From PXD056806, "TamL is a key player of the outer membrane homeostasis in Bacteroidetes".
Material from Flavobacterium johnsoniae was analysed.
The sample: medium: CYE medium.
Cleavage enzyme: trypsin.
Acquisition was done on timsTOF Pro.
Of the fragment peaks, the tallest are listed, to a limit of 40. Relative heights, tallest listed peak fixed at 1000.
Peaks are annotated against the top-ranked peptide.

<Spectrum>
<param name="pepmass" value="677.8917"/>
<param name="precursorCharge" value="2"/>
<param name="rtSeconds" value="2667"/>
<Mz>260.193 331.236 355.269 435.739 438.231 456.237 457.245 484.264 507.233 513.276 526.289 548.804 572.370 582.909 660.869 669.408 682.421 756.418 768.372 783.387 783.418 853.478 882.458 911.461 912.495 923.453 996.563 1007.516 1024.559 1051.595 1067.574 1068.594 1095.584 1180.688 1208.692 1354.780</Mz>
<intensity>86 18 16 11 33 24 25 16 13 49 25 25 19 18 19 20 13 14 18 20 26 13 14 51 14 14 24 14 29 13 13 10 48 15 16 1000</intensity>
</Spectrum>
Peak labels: y2+ = 260.193, y3+ = 331.236, b9++ = 456.237, y5+ = 572.370, b8+ = 783.418, b9+ = 911.461, b10-NH3+ = 1007.516, b10+ = 1024.559, b11+ = 1095.584, b12+ = 1208.692, precursor+ = 1354.780
Peptide matches:
#1 GAAANRIEQLALK (0.90)
Modifications: none | Calculated mass: 1353.7728 Da | Error: -3.0 ppm | Explained intensity: 74% | Measured neutral mass: 1353.769 Da